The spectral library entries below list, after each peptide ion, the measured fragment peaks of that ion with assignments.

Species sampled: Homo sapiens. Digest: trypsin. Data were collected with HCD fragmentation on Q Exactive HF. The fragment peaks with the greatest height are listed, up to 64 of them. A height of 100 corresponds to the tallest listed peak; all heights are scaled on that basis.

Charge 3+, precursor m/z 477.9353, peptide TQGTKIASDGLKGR
101.071, 7 [Imm-Q];
119.082, 38;
129.102, 55;
130.086, 5;
147.113, 9;
175.119, 5 [y1];
195.076, 14;
199.181, 100;
210.025, 4;
212.103, 5 [b2-H2O];
217.390, 15;
218.149, 8;
227.177, 16;
230.113, 25 [b2];
232.139, 8 [y2];
242.152, 3;
265.674, 39 [y5²⁺];
287.170, 6 [internal GTK];
302.940, 10;
349.189, 5;
356.166, 7;
356.657, 11;
360.234, 16 [y3];
365.171, 5;
366.702, 5 [y7²⁺];
381.150, 6;
382.244, 4;
400.254, 9 [internal GTKI];
402.221, 7 [y8²⁺];
407.712, 22;
421.712, 20;
438.246, 8;
438.580, 18;
444.251, 4 [y13³⁺];
451.912, 6;
458.765, 6 [y9²⁺];
459.980, 3;
460.254, 15;
471.930, 10 [parent-H2O³⁺];
486.246, 11;
512.193, 4;
514.301, 4 [y10-NH3²⁺];
522.809, 9 [y10²⁺];
530.340, 15 [y5];
566.199, 5;
573.331, 5 [y11²⁺];
583.228, 8;
586.288, 5;
592.844, 6 [y12-H2O²⁺];
601.275, 19;
601.844, 39 [y12²⁺];
645.365, 7 [y6];
651.806, 6;
652.306, 8;
657.364, 9 [y13-NH3²⁺];
694.291, 4;
696.307, 3;
711.323, 16;
712.311, 23;
729.335, 74;
732.402, 18 [y7];
803.438, 29 [y8];
842.420, 18;
916.520, 18 [y9]
Est. probability: 0.99

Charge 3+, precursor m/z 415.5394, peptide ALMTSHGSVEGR
86.097, 100 [Imm-L/I];
104.053, 15 [Imm-M];
110.072, 36 [Imm-H];
129.102, 96;
130.087, 12;
136.076, 26;
141.995, 7;
144.181, 6;
147.113, 19;
157.134, 93 [a2];
160.079, 7;
169.061, 18;
169.134, 8;
175.119, 20 [y1];
185.129, 32 [b2];
186.088, 37;
191.117, 8;
193.098, 25;
205.100, 10;
217.681, 43;
225.098, 9 [internal SH];
232.141, 26 [y2];
299.171, 14;
302.954, 31;
344.976, 24;
361.188, 9 [y3];
371.187, 42 [y7²⁺];
407.236, 19;
412.217, 15;
418.205, 28;
425.733, 12;
440.262, 11;
456.262, 9;
465.226, 28 [y9²⁺];
476.232, 8;
506.296, 7;
530.744, 44 [y10²⁺];
531.297, 21;
547.287, 16 [y5];
604.305, 61 [y6];
644.375, 25;
685.367, 12;
703.383, 10;
716.382, 9;
741.361, 12 [y7];
828.396, 14 [y8];
951.590, 8
Est. probability: 0.99

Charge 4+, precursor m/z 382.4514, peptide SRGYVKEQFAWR
120.081, 100 [Imm-F];
129.102, 36;
136.076, 19 [Imm-Y];
147.113, 12;
159.091, 9 [Imm-W];
160.627, 7;
164.703, 11;
175.119, 25 [y1];
187.868, 9;
195.113, 10;
218.619, 11;
302.947, 60;
310.176, 14;
361.200, 52 [y2];
401.713, 11 [b7-H2O²⁺];
410.722, 9 [b7²⁺];
419.234, 12;
432.235, 32 [y3];
464.226, 14 [b4];
468.253, 8;
474.744, 12 [b8²⁺];
563.292, 30 [b5];
576.307, 8;
1457.124, 7;
1579.132, 8
Est. probability: 0.99

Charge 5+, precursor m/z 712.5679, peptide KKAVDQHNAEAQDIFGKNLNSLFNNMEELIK
260.197, 15 [y2];
262.118, 12 [internal FN];
278.347, 8;
302.942, 40;
340.772, 8;
373.279, 14 [y3];
479.235, 10 [b13³⁺];
496.759, 12 [b9²⁺];
502.321, 17 [y4];
542.324, 22 [b5];
555.796, 10;
561.288, 21 [b10²⁺];
573.984, 16;
596.805, 36 [b11²⁺];
631.370, 44 [y5];
660.835, 22 [b12²⁺];
706.357, 20;
709.837, 15 [b13-NH3²⁺];
718.349, 100 [b13²⁺];
718.995, 13;
736.039, 13;
739.413, 11;
741.379, 16 [b20³⁺];
744.368, 12;
745.391, 14;
755.395, 14;
758.385, 13;
760.898, 20;
762.398, 34 [y6];
764.400, 22;
764.719, 41;
770.387, 20 [b21³⁺];
774.888, 48 [b14²⁺];
802.752, 12;
803.926, 21;
844.637, 12;
848.437, 25 [b15²⁺];
848.919, 27;
860.476, 68;
876.450, 41 [y7];
885.441, 16;
973.468, 18 [y8-NH3];
990.492, 62 [y8];
1120.543, 14 [y9-NH3];
1137.573, 45 [y9];
1138.561, 33;
1139.578, 15;
2300.263, 9
Est. probability: 0.99

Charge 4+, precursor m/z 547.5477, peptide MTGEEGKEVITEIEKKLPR
159.113, 48;
160.079, 37;
185.164, 22;
187.144, 96;
199.179, 19;
205.100, 29 [a2];
217.372, 44;
219.832, 13;
302.943, 47;
343.569, 15;
385.252, 19 [y3];
442.291, 16 [y7²⁺];
500.988, 28;
513.351, 19 [y4];
557.333, 20 [y9²⁺];
564.922, 12;
590.338, 15 [y15³⁺];
600.372, 31;
601.270, 14;
613.867, 18 [y10²⁺];
641.440, 16 [y5];
646.711, 25;
652.368, 84 [y17³⁺];
680.049, 13;
686.046, 100 [y18³⁺];
689.369, 23;
875.479, 15;
882.463, 25
Est. probability: 0.99